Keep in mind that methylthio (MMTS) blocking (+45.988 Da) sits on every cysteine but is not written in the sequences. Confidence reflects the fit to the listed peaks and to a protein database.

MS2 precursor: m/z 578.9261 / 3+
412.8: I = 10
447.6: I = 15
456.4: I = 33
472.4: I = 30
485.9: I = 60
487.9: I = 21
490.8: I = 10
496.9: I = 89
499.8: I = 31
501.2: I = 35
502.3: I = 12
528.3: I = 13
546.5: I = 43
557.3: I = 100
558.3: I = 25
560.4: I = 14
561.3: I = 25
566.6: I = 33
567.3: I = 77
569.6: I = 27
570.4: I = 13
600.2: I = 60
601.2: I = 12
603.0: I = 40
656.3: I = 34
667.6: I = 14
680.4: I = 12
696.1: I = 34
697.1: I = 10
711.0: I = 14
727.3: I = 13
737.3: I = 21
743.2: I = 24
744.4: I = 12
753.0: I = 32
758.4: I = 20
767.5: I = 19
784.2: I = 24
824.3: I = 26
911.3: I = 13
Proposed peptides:
#1 SNMGHSEPASGLCSIAK [0.90]
PTMs: only the fixed ones
Chemical formula: C69H115N21O25S3
Calculated monoisotopic mass: 1733.7535 Da
Mass error: +1.7 ppm
Bonds covered: 7 of 16
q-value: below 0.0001
Peak identities:
412.8: I = 10 "y(8) 2+"
447.6: I = 15 "n/a"
456.4: I = 33 "b(9) 2+"
472.4: I = 30 "n/a"
485.9: I = 60 "n/a"
487.9: I = 21 "n/a"
490.8: I = 10 "b(10)-H2O 2+"
496.9: I = 89 "y(10) 2+"
499.8: I = 31 "b(10) 2+"
501.2: I = 35 "n/a"
502.3: I = 12 "n/a"
528.3: I = 13 "b(11) 2+"
546.5: I = 43 "n/a"
557.3: I = 100 "n/a"
558.3: I = 25 "n/a"
560.4: I = 14 "n/a"
561.3: I = 25 "y(11) 2+"
566.6: I = 33 "n/a"
567.3: I = 77 "y(5)"
569.6: I = 27 "n/a"
570.4: I = 13 "n/a"
600.2: I = 60 "n/a"
601.2: I = 12 "n/a"
603.0: I = 40 "n/a"
656.3: I = 34 "n/a"
667.6: I = 14 "n/a"
680.4: I = 12 "y(6)"
696.1: I = 34 "n/a"
697.1: I = 10 "n/a"
711.0: I = 14 "n/a"
727.3: I = 13 "n/a"
737.3: I = 21 "y(7)"
743.2: I = 24 "b(7)"
744.4: I = 12 "n/a"
753.0: I = 32 "n/a"
758.4: I = 20 "n/a"
767.5: I = 19 "y(15) 2+"
784.2: I = 24 "n/a"
824.3: I = 26 "y(8) or y(16) 2+"
911.3: I = 13 "b(9)"

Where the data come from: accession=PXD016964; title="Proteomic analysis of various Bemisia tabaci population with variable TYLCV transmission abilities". Organism: Bemisia tabaci. Recorded for this sample: material: whole adult insects; medium: cotton seedlings. The proteins had been digested by trypsin. Recorded on LTQ Orbitrap Velos. Fragment tolerance: 0.5 m/z.